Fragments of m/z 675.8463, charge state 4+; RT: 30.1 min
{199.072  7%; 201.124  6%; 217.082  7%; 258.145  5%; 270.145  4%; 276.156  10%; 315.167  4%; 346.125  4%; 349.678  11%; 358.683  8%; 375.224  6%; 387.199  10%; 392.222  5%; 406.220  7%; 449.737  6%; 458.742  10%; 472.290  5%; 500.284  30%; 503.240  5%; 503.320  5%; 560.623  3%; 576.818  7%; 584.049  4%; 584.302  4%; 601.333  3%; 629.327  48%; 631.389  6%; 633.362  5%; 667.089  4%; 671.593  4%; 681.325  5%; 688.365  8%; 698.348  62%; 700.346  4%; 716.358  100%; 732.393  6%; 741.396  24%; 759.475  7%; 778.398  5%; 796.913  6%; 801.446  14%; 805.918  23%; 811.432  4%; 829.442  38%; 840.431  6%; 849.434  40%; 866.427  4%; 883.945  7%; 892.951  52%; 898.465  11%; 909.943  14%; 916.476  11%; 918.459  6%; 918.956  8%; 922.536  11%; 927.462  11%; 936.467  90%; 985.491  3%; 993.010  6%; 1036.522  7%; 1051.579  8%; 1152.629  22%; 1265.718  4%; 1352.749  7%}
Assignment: RETIESLSSSEESITEYKQKVEK - 99%
Elemental formula: C114H190N30O45 | Taxon: Homo sapiens | Measured neutral mass: 2699.356 Da | Order not fixed by the main ion series: R1-T3, K18-Q19, E22-K23
Fragment assignments:
199.072 int. ES-H2O
201.124 int. SL
217.082 int. ES
258.145 y2-H2O
276.156 y2
315.167 b5 2+
346.125 int. SEE
349.678 b6-H2O 2+
358.683 b6 2+
375.224 y3
387.199 b3
406.220 b7-H2O 2+
449.737 b8-H2O 2+
458.742 b8 2+
472.290 a4
500.284 b4
503.320 y4
576.818 y9 2+
601.333 a5
629.327 b5
633.362 y10 2+
671.593 precursor-NH3 4+
688.365 a6
698.348 b6-H2O
716.358 b6
732.393 y12-H2O 2+
741.396 y12 2+
759.475 y6
796.913 y13-H2O 2+
801.446 a7
805.918 y13 2+
811.432 b7-H2O
829.442 b7
840.431 y14-H2O 2+
849.434 y14 2+
883.945 y15-H2O 2+
892.951 y15 2+
898.465 b8-H2O
916.476 b8
922.536 y7
927.462 y16-H2O 2+
936.467 y16 2+
985.491 b9-H2O
993.010 y17 2+
1036.522 y18 2+
1051.579 y8
1152.629 y9
1265.718 y10
1352.749 y11

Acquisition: The sample derives from Homo sapiens. Conditions of this sample: material: breast milk. Fragmentation by HCD.